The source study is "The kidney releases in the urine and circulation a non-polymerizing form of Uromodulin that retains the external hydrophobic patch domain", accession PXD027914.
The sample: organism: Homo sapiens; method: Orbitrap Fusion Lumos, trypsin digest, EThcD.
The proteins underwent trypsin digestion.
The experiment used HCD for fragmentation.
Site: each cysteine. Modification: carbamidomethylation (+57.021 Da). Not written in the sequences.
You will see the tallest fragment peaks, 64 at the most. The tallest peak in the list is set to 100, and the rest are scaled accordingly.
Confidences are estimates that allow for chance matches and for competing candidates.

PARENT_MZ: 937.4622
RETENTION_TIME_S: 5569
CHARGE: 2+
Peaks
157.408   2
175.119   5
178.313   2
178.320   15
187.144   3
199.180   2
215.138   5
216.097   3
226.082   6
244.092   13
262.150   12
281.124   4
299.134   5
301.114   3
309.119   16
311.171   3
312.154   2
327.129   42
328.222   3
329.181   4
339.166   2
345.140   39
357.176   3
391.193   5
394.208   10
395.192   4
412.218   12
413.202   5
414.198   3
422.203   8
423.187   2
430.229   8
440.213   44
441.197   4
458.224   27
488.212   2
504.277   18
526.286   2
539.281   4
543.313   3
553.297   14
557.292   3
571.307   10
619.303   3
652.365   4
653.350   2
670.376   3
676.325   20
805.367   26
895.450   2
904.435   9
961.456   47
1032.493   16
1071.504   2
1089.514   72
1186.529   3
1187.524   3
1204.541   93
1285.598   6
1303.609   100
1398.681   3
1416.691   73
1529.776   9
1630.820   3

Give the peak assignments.
175.119 [y1], 262.150 [y2], 391.193 [y3], 504.277 [y4], 619.303 [y5], 676.325 [y6], 805.367 [y7], 904.435 [y8], 961.456 [y9], 1032.493 [y10], 1089.514 [y11], 1204.541 [y12], 1303.609 [y13], 1416.691 [y14], 1529.776 [y15], 1630.820 [y16], 244.092 [b2], 345.140 [b3], 458.224 [b4], 571.307 [b5], 670.376 [b6], 1071.504 [y11-H2O], 1186.529 [y12-H2O], 1187.524 [y12-NH3], 1285.598 [y13-H2O], 1398.681 [y14-H2O], 226.082 [b2-H2O], 327.129 [b3-H2O], 440.213 [b4-H2O], 441.197 [b4-NH3], 553.297 [b5-H2O], 652.365 [b6-H2O], 653.350 [b6-NH3], 895.450 [b9-H2O], 216.097 [a2], 430.229 [a4], 543.313 [a5], 187.144 [internal-TI-CO], 215.138 [internal-TI], 301.114 [internal-DGAG], 311.171 [internal-NTI-H2O], 328.222 [internal-TII], 329.181 [internal-NTI], 357.176 [internal-AGVE]

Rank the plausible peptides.
ENTIIVDGAGVEGDIESR, 99%

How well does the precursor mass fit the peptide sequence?
Expected m/z 937.4605; deviation +1.8 ppm.

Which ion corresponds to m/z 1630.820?
The signal at m/z 1630.820 is annotated y16: the last 16 residues (TIIVDGAGVEGDIESR), charge 1+.